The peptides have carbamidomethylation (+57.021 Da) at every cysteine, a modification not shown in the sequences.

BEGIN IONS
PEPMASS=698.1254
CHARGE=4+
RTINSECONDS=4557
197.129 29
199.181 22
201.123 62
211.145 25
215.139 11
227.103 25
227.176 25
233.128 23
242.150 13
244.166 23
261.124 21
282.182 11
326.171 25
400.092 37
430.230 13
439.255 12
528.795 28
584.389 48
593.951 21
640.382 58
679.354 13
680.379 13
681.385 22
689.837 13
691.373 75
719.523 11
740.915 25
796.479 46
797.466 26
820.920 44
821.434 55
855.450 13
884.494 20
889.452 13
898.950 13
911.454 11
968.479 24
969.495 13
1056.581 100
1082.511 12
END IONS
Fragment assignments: 201.123 is b2 | 242.150 is internal-VAA | 282.182 is b3-H2O | 326.171 is internal-PVE | 439.255 is internal-PVEI | 528.795 is y9++ | 584.389 is y5 | 796.479 is y7 | 855.450 is y15++ | 911.454 is y16-NH3++ | 1056.581 is y9
Call: SLVAAPVEIAECGPEPIPYPDPALKR
Estimated confidence: 60%
Close rivals: something unlisted (40%)
Observed mass: 2788.472 Da

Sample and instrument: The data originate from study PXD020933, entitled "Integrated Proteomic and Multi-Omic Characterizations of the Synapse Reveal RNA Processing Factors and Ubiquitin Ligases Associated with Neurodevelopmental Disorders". Species listed for the study: Homo sapiens and Mus musculus. Experimental condition: strain: hiPSC-derived induced neurons; material: induced neurons; time: 3 weeks; extract: postsynaptic density fraction. Protease: trypsin. The peptide ions were fragmented by HCD; the mass spectrometer was Q Exactive.